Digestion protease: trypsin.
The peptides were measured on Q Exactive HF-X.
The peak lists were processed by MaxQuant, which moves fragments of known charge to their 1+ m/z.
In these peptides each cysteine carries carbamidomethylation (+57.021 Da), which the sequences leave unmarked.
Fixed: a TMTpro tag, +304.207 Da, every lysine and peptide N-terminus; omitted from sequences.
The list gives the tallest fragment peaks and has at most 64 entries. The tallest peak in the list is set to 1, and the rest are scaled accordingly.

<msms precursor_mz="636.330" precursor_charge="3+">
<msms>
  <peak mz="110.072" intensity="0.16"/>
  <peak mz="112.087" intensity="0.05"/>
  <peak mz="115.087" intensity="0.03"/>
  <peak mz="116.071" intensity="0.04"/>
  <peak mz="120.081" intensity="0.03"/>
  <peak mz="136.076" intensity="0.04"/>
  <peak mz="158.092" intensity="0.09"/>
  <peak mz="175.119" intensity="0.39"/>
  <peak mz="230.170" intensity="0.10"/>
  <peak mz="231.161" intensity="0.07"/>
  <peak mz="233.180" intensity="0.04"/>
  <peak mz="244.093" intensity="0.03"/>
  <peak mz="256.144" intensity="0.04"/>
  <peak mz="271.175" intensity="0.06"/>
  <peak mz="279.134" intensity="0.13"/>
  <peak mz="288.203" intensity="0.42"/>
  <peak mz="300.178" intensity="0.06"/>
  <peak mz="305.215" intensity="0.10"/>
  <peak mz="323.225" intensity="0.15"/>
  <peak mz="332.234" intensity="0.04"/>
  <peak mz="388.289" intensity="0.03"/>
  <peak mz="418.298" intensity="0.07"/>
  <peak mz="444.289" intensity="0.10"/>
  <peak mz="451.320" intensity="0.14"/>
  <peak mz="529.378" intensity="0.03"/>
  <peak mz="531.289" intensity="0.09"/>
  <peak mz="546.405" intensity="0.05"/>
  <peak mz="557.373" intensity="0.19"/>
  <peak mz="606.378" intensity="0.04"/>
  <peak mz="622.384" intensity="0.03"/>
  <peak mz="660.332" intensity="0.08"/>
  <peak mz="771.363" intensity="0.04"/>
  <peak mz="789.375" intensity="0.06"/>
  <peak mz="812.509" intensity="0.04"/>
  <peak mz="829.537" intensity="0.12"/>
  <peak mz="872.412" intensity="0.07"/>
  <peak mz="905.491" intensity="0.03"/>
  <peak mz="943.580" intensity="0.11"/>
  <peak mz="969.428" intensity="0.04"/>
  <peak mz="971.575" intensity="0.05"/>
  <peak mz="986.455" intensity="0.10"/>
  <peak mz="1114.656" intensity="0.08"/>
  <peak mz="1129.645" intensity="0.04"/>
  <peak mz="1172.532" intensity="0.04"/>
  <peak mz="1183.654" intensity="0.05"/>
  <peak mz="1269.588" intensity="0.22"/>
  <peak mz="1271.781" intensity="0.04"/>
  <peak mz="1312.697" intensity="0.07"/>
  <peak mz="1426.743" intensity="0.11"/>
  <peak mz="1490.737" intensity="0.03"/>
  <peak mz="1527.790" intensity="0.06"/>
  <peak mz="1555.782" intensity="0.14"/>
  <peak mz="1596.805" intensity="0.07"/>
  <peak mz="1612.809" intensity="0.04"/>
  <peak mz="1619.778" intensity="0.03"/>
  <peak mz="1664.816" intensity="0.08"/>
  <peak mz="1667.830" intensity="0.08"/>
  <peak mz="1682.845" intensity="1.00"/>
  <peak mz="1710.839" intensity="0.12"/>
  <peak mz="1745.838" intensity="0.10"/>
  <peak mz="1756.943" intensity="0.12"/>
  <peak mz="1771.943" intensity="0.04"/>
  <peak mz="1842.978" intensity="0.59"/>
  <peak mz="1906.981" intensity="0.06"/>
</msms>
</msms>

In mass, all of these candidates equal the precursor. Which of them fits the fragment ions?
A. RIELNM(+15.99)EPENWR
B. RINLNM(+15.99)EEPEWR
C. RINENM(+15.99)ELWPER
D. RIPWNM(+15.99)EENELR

Answer: D
Counting the matched b and y ions gives 2 for A, 2 for B, 2 for C and 9 for D.

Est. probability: 0.99
Identified fragments: 112.087 imm R-NH3, 158.092 y1-NH3, 175.119 y1, 231.161 b1^2, 271.175 y2-NH3, 288.203 y2, 305.215 cleaved tag, 531.289 y4, 546.405 a2, 557.373 b2-NH3, 660.332 y5, 771.363 y6-H2O, 789.375 y6, 872.412 y7-CH4SO, 943.580 a5, 971.575 b5, 986.455 y8-CH4SO, 1172.532 y9-CH4SO, 1183.654 b7-CH4SO, 1269.588 y10-CH4SO, 1312.697 b8-CH4SO, 1426.743 b9-CH4SO, 1490.737 b9, 1555.782 b10-CH4SO, 1619.778 b10, 1906.981 precursor